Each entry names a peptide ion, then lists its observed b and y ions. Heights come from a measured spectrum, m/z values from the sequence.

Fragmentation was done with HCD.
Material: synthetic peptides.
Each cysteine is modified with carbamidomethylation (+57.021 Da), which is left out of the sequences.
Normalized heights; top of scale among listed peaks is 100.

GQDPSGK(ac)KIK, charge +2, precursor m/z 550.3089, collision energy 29
147.113, 10 y1
186.087, 48 b2
260.197, 5 y2
301.114, 34 b3
351.729, 1 y6++
388.292, 5 y3
400.255, 91 y7++
457.769, 32 y8++
521.798, 3 y9++
558.397, 1 y4
615.419, 8 y5
702.451, 12 y6
712.326, 4 b7
799.504, 100 y7
840.421, 2 b8
914.531, 47 y8
953.505, 6 b9

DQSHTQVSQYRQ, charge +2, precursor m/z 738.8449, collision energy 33
147.076, 9 y1
244.093, 42 b2
303.178, 17 y2
331.125, 10 b3
466.241, 26 y3
468.184, 36 b4
569.231, 31 b5
573.786, 55 y9++
594.299, 19 y4
617.302, 35 y10++
665.810, 22 b11++
681.331, 100 y5
697.290, 22 b6
780.400, 48 y6
796.358, 15 b7
883.390, 3 b8
908.458, 55 y7
1009.506, 74 y8
1146.565, 12 y9
1174.512, 2 b10
1233.597, 11 y10

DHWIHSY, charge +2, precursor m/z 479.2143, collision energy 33
182.081, 37 y1
253.093, 100 b2
269.113, 35 y2
345.161, 31 b5++
388.677, 13 b6++
406.172, 35 y3
421.701, 12 y6++
439.172, 60 b3
519.256, 6 y4
552.257, 28 b4
689.315, 6 b5
705.336, 16 y5

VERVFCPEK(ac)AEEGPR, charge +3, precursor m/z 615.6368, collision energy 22
229.118, 3 b2
272.172, 4 y2
329.193, 24 y3
329.661, 3 y6++
396.197, 33 b6++
414.714, 25 y7++
444.723, 8 b7++
458.236, 22 y4
484.288, 2 b4
509.245, 29 b8++
527.762, 87 y9++
587.278, 55 y5
594.298, 98 b9++
607.777, 30 y10++
629.816, 41 b10++
631.356, 28 b5
658.315, 100 y6
694.337, 17 b11++
758.859, 17 b12++
791.387, 70 b6
808.896, 6 y13++
828.421, 51 y7
873.417, 3 y14++
957.464, 6 y8
1017.482, 17 b8
1054.516, 32 y9
1187.588, 3 b9
1258.625, 3 b10

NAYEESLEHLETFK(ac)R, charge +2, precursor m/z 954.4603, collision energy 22
175.119, 18 y1
186.087, 15 b2
345.224, 9 y2
349.151, 15 b3
478.193, 33 b4
492.293, 10 y3
593.341, 56 y4
607.236, 28 b5
651.346, 17 y10++
715.867, 39 y11++
722.383, 55 y5
780.389, 16 y12++
807.352, 13 b7
835.467, 49 y6
861.920, 97 y13++
897.439, 15 y14++
936.395, 36 b8
972.526, 100 y7
1073.453, 52 b9
1101.569, 90 y8
1186.537, 51 b10
1214.653, 13 y9
1301.685, 62 y10
1430.727, 40 y11
1559.770, 37 y12
1733.802, 11 b14

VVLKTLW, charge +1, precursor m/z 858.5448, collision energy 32
199.144, 95 b2
205.097, 14 y1
312.228, 40 b3
318.181, 14 y2
440.323, 41 b4
541.371, 100 b5
547.324, 56 y4
654.455, 45 b6
660.408, 30 y5

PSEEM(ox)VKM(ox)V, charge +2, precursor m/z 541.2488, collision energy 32
118.086, 8 y1
185.092, 65 b2
265.122, 97 y2
314.135, 30 b3
393.217, 75 y3
409.192, 7 b7++
443.177, 39 b4
482.709, 27 b8++
492.285, 18 y4
492.722, 5 y8++
590.213, 67 b5
639.320, 18 y5
689.281, 76 b6
768.363, 26 y6
817.376, 84 b7
897.406, 30 y7
964.411, 5 b8
984.438, 100 y8

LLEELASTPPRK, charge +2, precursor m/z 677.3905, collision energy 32
147.113, 21 y1
227.175, 48 b2
303.214, 2 y2
356.218, 70 b3
378.722, 10 y7++
400.267, 7 y3
435.264, 3 y8++
485.261, 30 b4
497.319, 70 y4
499.785, 6 y9++
564.306, 14 y10++
598.345, 10 b5
598.367, 27 y5
620.848, 12 y11++
685.399, 74 y6
756.414, 2 b7
756.436, 100 y7
857.461, 11 b8
869.520, 39 y8
954.514, 15 b9
998.563, 100 y9
1127.605, 61 y10
1207.668, 10 b11
1240.690, 4 y11

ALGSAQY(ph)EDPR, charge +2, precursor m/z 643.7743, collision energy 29
175.119, 3 y1
185.128, 9 b2
242.150, 4 b3
272.172, 100 y2
329.182, 2 b4
387.199, 1 y3
400.219, 1 b5
444.168, 3 y6++
479.687, 3 y7++
516.241, 3 y4
523.203, 2 y8++
528.278, 2 b6
551.714, 4 y9++
608.256, 2 y10++
759.271, 10 y5
771.307, 2 b7
887.329, 7 y6
958.367, 11 y7
1015.377, 10 b9
1045.399, 5 y8
1102.420, 21 y9